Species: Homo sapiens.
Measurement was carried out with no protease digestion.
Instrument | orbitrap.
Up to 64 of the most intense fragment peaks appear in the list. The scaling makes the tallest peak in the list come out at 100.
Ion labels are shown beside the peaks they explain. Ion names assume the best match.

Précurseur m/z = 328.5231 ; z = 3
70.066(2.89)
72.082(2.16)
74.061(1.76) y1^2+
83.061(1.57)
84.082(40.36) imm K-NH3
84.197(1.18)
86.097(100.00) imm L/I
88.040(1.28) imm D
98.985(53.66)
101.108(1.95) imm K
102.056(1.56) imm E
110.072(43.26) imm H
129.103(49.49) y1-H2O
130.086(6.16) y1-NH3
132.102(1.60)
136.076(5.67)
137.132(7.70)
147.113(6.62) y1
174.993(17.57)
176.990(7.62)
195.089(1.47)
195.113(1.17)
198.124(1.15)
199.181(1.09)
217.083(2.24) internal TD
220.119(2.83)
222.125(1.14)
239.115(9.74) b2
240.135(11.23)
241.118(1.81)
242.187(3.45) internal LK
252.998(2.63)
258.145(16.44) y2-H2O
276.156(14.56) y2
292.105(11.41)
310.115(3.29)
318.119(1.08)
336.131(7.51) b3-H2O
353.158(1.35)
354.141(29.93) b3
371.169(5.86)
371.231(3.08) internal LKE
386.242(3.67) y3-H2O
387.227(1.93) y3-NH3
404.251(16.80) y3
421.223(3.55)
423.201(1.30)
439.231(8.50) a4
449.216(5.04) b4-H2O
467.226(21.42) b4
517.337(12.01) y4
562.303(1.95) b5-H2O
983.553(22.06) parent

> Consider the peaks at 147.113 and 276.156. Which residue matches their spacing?
Difference 129.043, in line with glutamate (E) (residue mass 129.043).

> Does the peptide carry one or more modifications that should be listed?
Negative.

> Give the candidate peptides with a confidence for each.
HTDILKEK
Reliability: very high, 99%
Also possible: nothing close

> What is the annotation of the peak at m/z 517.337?
m/z 517.337 = y4; the last 4 residues (LKEK), charge 1+.

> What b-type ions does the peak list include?
b2, b3 and b4.

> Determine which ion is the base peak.
The ion imm L/I gives the peak at m/z 86.097; it corresponds to the immonium ion of leucine or isoleucine.